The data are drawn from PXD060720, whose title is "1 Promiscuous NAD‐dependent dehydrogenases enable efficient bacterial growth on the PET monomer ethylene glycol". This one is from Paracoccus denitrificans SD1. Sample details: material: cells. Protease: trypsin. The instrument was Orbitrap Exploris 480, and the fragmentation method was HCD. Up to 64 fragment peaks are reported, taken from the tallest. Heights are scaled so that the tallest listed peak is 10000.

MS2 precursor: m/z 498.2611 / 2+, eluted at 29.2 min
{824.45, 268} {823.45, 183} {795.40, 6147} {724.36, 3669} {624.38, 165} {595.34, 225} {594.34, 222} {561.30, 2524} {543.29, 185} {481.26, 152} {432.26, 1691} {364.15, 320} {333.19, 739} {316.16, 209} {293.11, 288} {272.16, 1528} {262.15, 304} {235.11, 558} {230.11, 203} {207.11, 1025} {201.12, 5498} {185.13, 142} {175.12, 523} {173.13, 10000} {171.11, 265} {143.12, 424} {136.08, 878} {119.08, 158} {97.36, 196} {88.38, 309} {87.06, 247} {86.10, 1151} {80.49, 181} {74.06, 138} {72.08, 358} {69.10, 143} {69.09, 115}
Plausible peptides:
1) SLAYEVASR | very high, 99%
Mods: none
Chemical formula: C43H70N12O15
Monoisotopic mass: 994.5084 Da
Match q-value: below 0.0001
Organism: Paracoccus denitrificans
Order not shown by the fragments: S1-L2
Labelled peaks: {"a2": 173.13, "y7": 795.40, "b2": 201.12, "y6": 724.36, "y5": 561.30, "y4": 432.26, "b3": 272.16, "immonium L/I": 86.10, "int(AY-CO)": 207.11, "immonium Y": 136.08, "y3": 333.19, "int(AY)": 235.11, "y1": 175.12, "int(VA-CO)": 143.12, "immonium V": 72.08, "int(AYE)": 364.15, "y2": 262.15, "int(YE)": 293.11, "int(VA)": 171.11, "y3-NH3": 316.16, "y5-H2O": 543.29, "int(LA)": 185.13}